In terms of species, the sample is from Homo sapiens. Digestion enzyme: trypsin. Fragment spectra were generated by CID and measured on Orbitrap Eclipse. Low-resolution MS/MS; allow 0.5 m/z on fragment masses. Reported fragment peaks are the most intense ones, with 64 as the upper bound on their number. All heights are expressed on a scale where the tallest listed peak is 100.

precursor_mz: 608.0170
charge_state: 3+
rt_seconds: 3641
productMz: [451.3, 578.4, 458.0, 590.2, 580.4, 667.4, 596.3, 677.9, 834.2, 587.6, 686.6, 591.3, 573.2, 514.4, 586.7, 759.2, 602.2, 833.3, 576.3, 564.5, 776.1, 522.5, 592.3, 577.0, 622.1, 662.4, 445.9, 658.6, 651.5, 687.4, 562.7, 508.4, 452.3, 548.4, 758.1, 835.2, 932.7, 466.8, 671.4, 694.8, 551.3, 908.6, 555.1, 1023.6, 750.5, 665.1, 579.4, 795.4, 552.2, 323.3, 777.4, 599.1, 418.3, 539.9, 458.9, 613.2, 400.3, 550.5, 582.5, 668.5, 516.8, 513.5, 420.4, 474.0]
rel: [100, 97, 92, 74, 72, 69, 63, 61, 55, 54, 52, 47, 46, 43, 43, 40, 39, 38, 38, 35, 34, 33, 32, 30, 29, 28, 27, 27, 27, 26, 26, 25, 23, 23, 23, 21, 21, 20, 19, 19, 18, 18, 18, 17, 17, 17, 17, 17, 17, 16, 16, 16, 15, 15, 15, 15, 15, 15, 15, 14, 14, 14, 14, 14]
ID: (+304.21)-IPFHDLQSEK(+304.21) - 0.99
Chemical formula: C71[13C]14H134N16[15N]4O23 | Calculated monoisotopic mass: 1821.0282 Da | Error: +0.5 ppm | Explained intensity: 37% | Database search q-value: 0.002 | Source protein: Retinol dehydrogenase 12 (RDH12, Q96NR8) | Protein's organism: Homo sapiens | Measured neutral mass: 1821.029 Da | Order not fixed by the main ion series: P2-F3
Matched peaks: b(4) 2+ = 400.3 | b(1) = 418.3 | y(1) = 451.3 | y(1) isotope = 452.3 | b(5) 2+ = 458.0 | b(6) 2+ = 514.4 | b(7) 2+ = 578.4 | y(2) = 580.4 | p-H2O 3+ = 602.2 | b(8) 2+ = 622.1 | b(3) = 662.4 | y(3) = 667.4 | y(3) isotope = 668.5 | b(9) 2+ = 686.6 | y(4)-H2O = 777.4 | y(4) = 795.4 | y(5) = 908.6 | y(6) = 1023.6